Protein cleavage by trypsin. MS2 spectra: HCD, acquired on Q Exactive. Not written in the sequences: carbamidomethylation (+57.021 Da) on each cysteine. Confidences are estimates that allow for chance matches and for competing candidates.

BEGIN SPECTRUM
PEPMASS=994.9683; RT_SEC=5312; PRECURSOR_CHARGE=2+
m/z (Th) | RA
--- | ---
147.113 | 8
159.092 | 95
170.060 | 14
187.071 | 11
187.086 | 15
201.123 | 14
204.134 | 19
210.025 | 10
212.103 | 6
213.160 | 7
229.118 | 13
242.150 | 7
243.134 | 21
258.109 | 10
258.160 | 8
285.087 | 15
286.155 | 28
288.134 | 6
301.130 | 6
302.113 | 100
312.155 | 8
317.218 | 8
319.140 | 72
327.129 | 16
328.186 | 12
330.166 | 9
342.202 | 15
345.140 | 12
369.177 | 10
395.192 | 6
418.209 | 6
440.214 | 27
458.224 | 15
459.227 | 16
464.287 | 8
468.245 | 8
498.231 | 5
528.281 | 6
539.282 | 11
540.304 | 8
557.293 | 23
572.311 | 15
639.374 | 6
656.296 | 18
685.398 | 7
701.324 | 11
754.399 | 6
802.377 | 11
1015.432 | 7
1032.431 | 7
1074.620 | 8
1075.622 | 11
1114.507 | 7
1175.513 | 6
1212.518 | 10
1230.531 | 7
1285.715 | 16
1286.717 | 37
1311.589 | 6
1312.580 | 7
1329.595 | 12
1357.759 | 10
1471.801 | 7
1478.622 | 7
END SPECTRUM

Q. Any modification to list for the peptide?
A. No, there is none to report.

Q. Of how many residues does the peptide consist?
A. Number of residues: 18.

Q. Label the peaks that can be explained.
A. 319.14 is y2 +WN | 418.21 is y3 +V | 187.07 is b2 +DA | 258.11 is b3 +A | 345.14 is b4 +S | 458.22 is b5 +L | 557.29 is b6 +V | 802.38 is b8 +NM | 1032.43 is b10 +DD | 1230.53 is b12 +PT | 1329.60 is b13 +V | 301.13 is y2-H2O | 302.11 is y2-NH3 | 327.13 is b4-H2O | 440.21 is b5-H2O | 539.28 is b6-H2O | 1212.52 is b12-H2O | 1311.59 is b13-H2O | 1312.58 is b13-NH3 | 201.12 is int. SL | 213.16 is int. LV | 229.12 is int. EV | 243.13 is int. LE | 258.16 is int. VW-CO | 286.16 is int. VW | 342.20 is int. VLE | 528.28 is int. LEVW | 540.30 is int. PTVLE | 639.37 is int. PTVLEV | 159.09 is immonium W

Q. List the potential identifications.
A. DAASLVNMDDPTVLEVWN
Est. probability: 99%

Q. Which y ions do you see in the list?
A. y2 and y3.

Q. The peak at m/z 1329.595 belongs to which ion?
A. The peak at m/z 1329.595 is the ion b13, which here means the first 13 residues (DAASLVNMDDPTV), charge 1+.

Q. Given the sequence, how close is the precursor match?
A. Error in ppm: +1.2 (calculated m/z 994.9671).

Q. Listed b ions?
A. b2, b3, b4, b5, b6, b8, b10, b12 and b13.